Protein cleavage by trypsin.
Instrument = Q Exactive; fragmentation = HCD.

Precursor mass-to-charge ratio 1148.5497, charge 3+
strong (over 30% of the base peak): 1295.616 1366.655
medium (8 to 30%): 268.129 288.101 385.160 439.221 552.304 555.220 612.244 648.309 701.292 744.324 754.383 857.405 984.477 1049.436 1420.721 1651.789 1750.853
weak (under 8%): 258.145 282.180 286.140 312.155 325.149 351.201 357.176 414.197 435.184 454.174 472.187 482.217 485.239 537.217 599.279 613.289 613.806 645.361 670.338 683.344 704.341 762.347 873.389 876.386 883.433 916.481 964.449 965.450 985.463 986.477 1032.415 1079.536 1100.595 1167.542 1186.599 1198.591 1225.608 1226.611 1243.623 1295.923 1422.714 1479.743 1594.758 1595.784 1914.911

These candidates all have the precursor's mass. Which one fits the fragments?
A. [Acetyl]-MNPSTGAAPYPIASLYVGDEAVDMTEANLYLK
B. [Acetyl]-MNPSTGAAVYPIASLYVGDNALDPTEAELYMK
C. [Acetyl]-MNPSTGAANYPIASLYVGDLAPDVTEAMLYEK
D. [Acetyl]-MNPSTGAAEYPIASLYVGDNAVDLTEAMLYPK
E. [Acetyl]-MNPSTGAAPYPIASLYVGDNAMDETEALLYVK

C.

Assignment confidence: 0.99
Ion assignments: 258.145: y2-H2O; 268.129: internal-PST-H2O; 282.180: internal-PIA; 286.140: internal-PST; 288.101: b2; 312.155: internal-PDV; 357.176: internal-GDLA; 385.160: b3; 414.197: internal-PSTGA; 435.184: internal-YVGD; 439.221: y3; 454.174: b4-H2O; 472.187: b4; 485.239: internal-PSTGAA; 552.304: y4; 555.220: b5-H2O; 612.244: b6-H2O; 645.361: internal-PIASLY; 648.309: y11++; 683.344: y5; 701.292: b7; 754.383: y6; 883.433: y7; 984.477: y8; 1032.415: b10-NH3; 1049.436: b10; 1295.616: y11; 1366.655: y12; 1479.743: y13; 1594.758: y14; 1651.789: y15; 1750.853: y16